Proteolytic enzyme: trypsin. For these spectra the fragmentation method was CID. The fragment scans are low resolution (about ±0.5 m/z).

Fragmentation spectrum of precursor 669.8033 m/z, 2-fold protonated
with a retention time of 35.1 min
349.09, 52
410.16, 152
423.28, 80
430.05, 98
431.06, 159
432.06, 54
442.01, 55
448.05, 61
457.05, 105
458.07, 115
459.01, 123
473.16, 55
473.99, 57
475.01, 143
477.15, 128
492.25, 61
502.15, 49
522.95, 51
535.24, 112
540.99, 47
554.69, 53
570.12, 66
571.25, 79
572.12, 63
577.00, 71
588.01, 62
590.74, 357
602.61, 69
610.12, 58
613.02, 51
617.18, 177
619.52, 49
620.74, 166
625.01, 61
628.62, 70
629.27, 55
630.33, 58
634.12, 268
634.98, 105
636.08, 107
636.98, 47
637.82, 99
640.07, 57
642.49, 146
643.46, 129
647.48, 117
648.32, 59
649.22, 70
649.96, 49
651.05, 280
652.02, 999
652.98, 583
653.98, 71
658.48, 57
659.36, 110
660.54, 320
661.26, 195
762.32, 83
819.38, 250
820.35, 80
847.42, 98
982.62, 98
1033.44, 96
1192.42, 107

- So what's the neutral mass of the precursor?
  1337.592 Da, the result of (m/z minus 1.00728) times 2.

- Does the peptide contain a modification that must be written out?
  Yes, the following: oxidation on M3 and carbamidomethylation on C9.

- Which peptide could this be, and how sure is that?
  SAM[+15.9949]GEEQIC[+57.0215]AVK
Reliability: 0.98
Alternative assignments: -

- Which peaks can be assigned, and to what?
  477.15 -> y4, 847.42 -> y7, 1033.44 -> y9, 590.74 -> y10 2+, 492.25 -> b5, 1192.42 -> b11, 473.99 -> b5-H2O, 660.54 -> p-H2O 2+

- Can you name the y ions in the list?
  y4, y7, y9 and y10.